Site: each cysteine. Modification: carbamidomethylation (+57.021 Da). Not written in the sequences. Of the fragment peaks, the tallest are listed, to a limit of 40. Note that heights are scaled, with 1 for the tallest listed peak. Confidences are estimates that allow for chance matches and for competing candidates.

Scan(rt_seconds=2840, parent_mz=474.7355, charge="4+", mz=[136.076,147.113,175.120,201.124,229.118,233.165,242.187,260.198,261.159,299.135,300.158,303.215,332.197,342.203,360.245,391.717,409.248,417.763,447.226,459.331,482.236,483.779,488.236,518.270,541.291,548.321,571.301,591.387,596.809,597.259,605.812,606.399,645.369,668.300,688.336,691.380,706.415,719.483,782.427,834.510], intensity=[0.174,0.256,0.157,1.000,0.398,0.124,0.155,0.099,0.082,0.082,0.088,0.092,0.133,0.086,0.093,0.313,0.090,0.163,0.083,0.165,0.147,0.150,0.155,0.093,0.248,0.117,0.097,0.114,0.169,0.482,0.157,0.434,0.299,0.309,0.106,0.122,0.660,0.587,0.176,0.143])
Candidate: EDVRDAEDALHNLDRK
Chance of being right: 99%
Next best: none in contention
Mods: none | Protein match: Serine/arginine-rich splicing factor 10 (SRSF10, O75494) | Residues: 59-74 | Organism: Homo sapiens | Precursor neutral mass: 1894.913 Da | Residues whose order the peaks leave open: E1-V3, R4-A6, A9-L10, N12-D14
Peak annotations:
  597.259 b5-H2O
  391.717 y6++
  668.300 b6-H2O
  645.369 y5
  147.113 y1
  541.291 y9++
  782.427 y6
  596.809 y10-H2O++
  605.812 y10++
  483.779 y8++
  482.236 b4-H2O
  518.270 y13+++
  303.215 y2
  300.158 int DAL
  299.135 b5-H2O++

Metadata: The sample comes from Homo sapiens. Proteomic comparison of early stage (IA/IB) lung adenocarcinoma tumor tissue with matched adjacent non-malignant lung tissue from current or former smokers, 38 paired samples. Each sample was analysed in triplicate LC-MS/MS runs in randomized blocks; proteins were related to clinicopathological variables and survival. Sample conditions: material: lung tissue; clinical group: lung adenocarcinoma tumor; method: nanoLC-MS/MS, Q Exactive Plus, data-dependent, label-free. The method of fragmentation was HCD.